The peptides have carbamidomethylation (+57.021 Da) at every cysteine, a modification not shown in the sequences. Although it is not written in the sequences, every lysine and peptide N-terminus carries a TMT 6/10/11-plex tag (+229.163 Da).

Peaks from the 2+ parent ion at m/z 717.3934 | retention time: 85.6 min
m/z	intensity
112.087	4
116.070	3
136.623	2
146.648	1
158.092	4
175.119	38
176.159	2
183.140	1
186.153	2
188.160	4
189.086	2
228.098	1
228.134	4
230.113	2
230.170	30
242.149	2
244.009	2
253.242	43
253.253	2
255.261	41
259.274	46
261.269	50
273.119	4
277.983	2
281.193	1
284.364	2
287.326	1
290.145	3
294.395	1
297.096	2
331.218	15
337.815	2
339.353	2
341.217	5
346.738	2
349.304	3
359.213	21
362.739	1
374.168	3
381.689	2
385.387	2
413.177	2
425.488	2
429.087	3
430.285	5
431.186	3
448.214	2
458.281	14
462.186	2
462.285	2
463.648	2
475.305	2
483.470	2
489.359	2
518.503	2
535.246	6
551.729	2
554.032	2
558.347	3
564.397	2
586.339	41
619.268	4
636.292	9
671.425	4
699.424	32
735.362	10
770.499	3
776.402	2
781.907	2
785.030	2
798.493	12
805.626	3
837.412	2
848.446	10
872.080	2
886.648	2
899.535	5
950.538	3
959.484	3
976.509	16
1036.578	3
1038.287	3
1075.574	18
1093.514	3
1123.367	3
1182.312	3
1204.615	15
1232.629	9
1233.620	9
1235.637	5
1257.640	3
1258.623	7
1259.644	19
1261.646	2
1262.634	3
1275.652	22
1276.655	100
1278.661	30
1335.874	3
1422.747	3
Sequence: EVQLVTSGTDR (confidence 99%)
PTMs: only the fixed ones
Chemical formula: C57[13C]4H105N16[15N]O22
Theoretical neutral mass: 1432.7725 Da
Share of listed intensity explained: 39%
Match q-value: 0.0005
Measured neutral mass: 1432.772 Da
Order not shown by the fragments: G8-T9
Peak identities: 112.087 Imm-R-NH3; 158.092 y1-NH3; 175.119 y1; 230.170 tag ion; 273.119 y2-NH3; 290.145 y2; 331.218 a1; 341.217 VQL internal; 359.213 b1; 374.168 y3-NH3; 430.285 a2; 431.186 y4-NH3; 448.214 y4; 458.281 b2; 535.246 y5; 558.347 a3; 586.339 b3; 619.268 y6-NH3; 636.292 y6; 671.425 a4; 699.424 b4; 735.362 y7; 770.499 a5; 798.493 b5; 848.446 y8; 899.535 b6; 959.484 y9-NH3; 976.509 y9; 1075.574 y10

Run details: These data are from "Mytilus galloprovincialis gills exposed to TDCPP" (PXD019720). The sample derives from Mytilus galloprovincialis. Cleavage enzyme: trypsin. Data were collected on LTQ Orbitrap Elite.